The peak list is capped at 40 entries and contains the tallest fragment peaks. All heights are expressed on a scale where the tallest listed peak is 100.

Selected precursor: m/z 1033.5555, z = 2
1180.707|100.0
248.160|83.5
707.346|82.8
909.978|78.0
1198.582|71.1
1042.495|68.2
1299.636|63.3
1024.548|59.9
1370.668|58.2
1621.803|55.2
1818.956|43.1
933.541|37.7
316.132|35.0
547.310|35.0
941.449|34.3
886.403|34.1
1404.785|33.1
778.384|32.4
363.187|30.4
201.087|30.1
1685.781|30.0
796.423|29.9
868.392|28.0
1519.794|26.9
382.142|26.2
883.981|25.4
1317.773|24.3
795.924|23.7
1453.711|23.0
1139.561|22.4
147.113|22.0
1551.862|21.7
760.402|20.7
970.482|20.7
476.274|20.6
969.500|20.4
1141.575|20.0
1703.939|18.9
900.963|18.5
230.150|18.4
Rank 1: EAVSQFSHPRPVAIALDTK
Estimated probability: 99%
Lower-ranked matches: none close
Mods: none
Chemical formula: C92H148N26O28
Monoisotopic mass: 2065.0956 Da
Precursor mass error: +0.4 ppm
Matched intensity: 56%
Bond coverage: 12 of 18
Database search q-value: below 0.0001
From protein: Pyruvate kinase (DPMN_181123, A0A9D4I507)
Position in protein: 149-167
Species: Dreissena polymorpha
Fragment assignments: 147.113 y1; 201.087 b2; 230.150 y2-H2O; 248.160 y2; 363.187 y3; 476.274 y4; 547.310 y5; 760.402 b14 2+; 795.924 b15 2+; 796.423 b15 2+ M+1; 868.392 b8-H2O; 883.981 y16 2+; 886.403 b8; 900.963 b17-H2O 2+; 909.978 b17 2+; 1024.548 p-H2O 2+; 1139.561 b10; 1180.707 y11; 1317.773 y12; 1404.785 y13; 1519.794 b14; 1551.862 y14; 1703.939 b16; 1818.956 b17

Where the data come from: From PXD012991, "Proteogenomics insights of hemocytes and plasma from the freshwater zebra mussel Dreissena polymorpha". Taxonomy: Dreissena polymorpha. The enzyme used for digestion was trypsin. Acquisition instrument: Q Exactive.